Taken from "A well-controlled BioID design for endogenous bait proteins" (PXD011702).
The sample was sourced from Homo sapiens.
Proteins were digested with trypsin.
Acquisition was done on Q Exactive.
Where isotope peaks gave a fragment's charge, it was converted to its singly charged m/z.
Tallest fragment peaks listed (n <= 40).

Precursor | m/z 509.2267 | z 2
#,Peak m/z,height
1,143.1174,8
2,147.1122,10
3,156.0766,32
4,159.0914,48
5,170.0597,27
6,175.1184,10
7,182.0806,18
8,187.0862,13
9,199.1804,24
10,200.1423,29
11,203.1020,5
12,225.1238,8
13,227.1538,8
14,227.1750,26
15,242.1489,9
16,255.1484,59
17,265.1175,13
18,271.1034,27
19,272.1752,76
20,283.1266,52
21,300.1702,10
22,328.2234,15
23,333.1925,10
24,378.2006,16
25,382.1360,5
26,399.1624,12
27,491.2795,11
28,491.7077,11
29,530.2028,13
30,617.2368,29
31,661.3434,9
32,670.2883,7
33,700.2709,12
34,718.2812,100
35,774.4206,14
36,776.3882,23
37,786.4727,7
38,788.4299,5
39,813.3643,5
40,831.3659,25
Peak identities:
ion	m/z
y1	156.0766
y2	271.1034
y3	399.1624
y4	530.2028
y5	617.2368
y6	718.2812
y7	831.3659
b2	300.1702
y3-17	382.1360
y6-18	700.2709
a2	272.1752
imm W	159.0914
Best hit: WLTSMQDH - 0.99
Chemical formula: C44H64N12O14S
Precursor mass error: +0.3 ppm
Matched intensity: 46%
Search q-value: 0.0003
From protein: Gem-associated protein 5 (GEMIN5, Q8TEQ6)
Protein's organism: Homo sapiens
Order taken from the database: none